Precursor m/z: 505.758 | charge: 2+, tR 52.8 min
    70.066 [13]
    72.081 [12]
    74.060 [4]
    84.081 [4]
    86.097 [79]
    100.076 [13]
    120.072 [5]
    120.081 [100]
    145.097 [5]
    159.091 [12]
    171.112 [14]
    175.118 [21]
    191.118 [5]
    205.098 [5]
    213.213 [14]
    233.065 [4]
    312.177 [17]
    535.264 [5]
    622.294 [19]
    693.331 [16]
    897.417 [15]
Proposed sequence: IGFASSAMAR - near certain, 99%
Modifications: none
Molecular formula: C43H71N13O13S
Share of listed intensity explained: 72%
Bonds covered: 6 of 9
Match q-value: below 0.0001
Measured neutral mass: 1009.501 Da
Order not fixed by the main ion series: S6-A9
Matched peaks:
    70.066 [13] <unknown>
    72.081 [12] <unknown>
    74.060 [4] <unknown>
    84.081 [4] <unknown>
    86.097 [79] <imm. L/I>
    100.076 [13] <unknown>
    120.072 [5] <unknown>
    120.081 [100] <imm. F>
    145.097 [5] <unknown>
    159.091 [12] <unknown>
    171.112 [14] <b2>
    175.118 [21] <y1>
    191.118 [5] <unknown>
    205.098 [5] <int(GF)>
    213.213 [14] <unknown>
    233.065 [4] <unknown>
    312.177 [17] <unknown>
    535.264 [5] <y5>
    622.294 [19] <y6>
    693.331 [16] <y7>
    897.417 [15] <y9>

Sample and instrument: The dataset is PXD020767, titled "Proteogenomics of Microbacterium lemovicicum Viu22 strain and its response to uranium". The sample material stems from Microbacterium sp. LEw-1055. Recorded for this sample: strain: Viu22. Protein digestion was performed with trypsin. The instrument in this experiment was Q Exactive HF.